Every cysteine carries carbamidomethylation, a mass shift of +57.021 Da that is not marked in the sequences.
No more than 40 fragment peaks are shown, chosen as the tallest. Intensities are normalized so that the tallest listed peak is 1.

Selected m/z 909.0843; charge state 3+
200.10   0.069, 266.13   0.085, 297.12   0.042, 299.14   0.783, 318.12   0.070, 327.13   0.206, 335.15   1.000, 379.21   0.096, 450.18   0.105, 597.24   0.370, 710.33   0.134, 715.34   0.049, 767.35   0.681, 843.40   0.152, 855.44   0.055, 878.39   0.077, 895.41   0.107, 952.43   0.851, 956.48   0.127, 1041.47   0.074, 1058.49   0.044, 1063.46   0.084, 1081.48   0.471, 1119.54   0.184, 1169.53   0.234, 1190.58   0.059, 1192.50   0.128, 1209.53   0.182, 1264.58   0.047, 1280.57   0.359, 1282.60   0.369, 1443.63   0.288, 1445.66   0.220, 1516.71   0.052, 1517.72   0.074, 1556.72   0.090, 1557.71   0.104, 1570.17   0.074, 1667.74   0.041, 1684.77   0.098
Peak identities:
ion	m/z
AQ internal	200.10
HQ internal	266.13
a2	299.14
y2-NH3	318.12
b2	327.13
y2	335.15
IHQ internal	379.21
y3	450.18
y4	597.24
y5	710.33
y6	767.35
y7	895.41
y8	952.43
b8	1041.47
y9-H2O	1063.46
y9	1081.48
b9	1169.53
y10-NH3	1192.50
y10	1209.53
y11	1280.57
b10	1282.60
y12	1443.63
b11	1445.66
b12	1516.71
y13	1556.72
y14-NH3	1667.74
y14	1684.77
Likeliest peptide: YYTSEFIHQLYAQEGQGIFDCR
Chance of being right: 99%
Other contenders: -
Elemental formula: C123H173N31O38S
Theoretical neutral mass: 2724.2279 Da
Precursor mass error: +1.2 ppm
Intensity explained: 87%
Bond coverage: 14 of 21
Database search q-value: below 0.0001
Measured neutral mass: 2724.231 Da

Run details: Sample origin: Schistosoma mansoni. Digestion protease: trypsin.